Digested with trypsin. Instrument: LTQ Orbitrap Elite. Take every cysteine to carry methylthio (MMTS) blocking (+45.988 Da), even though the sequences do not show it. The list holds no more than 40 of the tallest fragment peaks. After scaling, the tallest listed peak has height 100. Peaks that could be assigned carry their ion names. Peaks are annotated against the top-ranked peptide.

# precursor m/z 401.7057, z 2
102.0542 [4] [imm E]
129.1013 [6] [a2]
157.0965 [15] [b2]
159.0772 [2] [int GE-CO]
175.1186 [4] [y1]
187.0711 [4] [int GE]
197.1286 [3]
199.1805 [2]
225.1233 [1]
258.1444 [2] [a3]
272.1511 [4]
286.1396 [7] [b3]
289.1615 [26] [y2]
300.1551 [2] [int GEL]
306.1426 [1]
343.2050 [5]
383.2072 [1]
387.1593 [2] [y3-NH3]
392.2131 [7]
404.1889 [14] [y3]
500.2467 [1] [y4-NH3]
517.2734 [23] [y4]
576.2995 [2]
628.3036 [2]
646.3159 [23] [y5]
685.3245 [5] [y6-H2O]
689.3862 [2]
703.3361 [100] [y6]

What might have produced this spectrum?
  VGELDNR (99%)

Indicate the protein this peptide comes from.
Apyrase (A0A183G8J6), residues 248 to 254 (not unique: other genes encoding it, 1).

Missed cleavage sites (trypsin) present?
No missed cleavages.